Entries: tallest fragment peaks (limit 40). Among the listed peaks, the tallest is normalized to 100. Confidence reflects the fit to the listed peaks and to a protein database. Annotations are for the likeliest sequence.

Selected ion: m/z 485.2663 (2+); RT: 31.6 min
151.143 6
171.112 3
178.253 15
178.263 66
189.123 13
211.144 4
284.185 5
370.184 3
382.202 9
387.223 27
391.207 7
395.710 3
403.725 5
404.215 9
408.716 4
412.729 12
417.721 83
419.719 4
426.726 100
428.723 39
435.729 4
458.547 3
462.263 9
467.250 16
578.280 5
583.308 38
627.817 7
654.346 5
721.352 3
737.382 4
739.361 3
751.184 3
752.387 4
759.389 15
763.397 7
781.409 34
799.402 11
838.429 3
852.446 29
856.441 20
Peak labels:
mz,ion
189.123,y2
387.223,y4
759.389,y7
856.441,y8
428.723,y8^2
211.144,b2
583.308,b5
781.409,b7
391.207,b7^2
852.446,b8
426.726,b8^2
171.112,y2-H2O
838.429,y8-H2O
419.719,y8-H2O^2
763.397,b7-H2O
382.202,b7-H2O^2
417.721,b8-H2O^2
Best hit: LPKEDPTAV
Assignment confidence: 0.99
Molecular formula: C43H72N10O15; Precursor error: +0.2 ppm; Intensity explained: 68%; Bonds covered: 5 of 8; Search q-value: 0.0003

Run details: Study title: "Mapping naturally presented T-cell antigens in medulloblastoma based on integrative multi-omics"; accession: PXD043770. The sample was sourced from Homo sapiens. Recorded for this sample: material: brain tumor tissue; clinical group: medulloblastoma; extract: HLA class I immunoprecipitation (W6/32). Digestion enzyme: none used. The spectra come from Orbitrap Fusion Lumos, and fragmentation was by CID.